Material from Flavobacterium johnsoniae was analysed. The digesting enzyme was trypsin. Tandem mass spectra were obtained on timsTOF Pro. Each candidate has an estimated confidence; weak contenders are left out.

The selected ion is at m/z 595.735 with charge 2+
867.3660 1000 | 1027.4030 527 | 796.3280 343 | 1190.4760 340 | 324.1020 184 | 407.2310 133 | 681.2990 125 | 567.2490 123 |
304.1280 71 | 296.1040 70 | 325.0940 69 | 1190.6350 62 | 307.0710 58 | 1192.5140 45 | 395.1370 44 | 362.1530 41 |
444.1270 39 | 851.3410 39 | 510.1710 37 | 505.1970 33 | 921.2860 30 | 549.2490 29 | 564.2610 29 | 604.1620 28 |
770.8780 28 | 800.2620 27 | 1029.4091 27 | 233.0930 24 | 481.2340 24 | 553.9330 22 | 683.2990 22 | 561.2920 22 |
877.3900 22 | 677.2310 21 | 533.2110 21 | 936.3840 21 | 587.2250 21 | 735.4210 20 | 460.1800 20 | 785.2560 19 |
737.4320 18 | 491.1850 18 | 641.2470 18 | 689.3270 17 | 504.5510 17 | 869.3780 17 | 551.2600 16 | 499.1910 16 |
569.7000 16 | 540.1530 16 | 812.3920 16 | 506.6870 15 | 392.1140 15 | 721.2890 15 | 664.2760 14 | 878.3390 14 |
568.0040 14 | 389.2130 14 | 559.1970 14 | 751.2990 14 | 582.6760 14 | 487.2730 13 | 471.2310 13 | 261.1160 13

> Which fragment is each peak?
867.3660 → y7
1027.4030 → y8
796.3280 → y6
324.1020 → b2
407.2310 → y3
681.2990 → y5
567.2490 → y4
296.1040 → a2
395.1370 → b3
510.1710 → b4
549.2490 → y4-H2O
587.2250 → precursor-NH3^2
664.2760 → y5-NH3

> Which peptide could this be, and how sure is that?
YC(+57.02)AN(+0.98)NC(+57.02)PYK
Match confidence: 99%
Not ruled out: none in contention

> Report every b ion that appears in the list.
b2, b3 and b4.

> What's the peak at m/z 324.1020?
m/z 324.1020 is labelled b2, which refers to the first 2 residues (YC), charge 1+.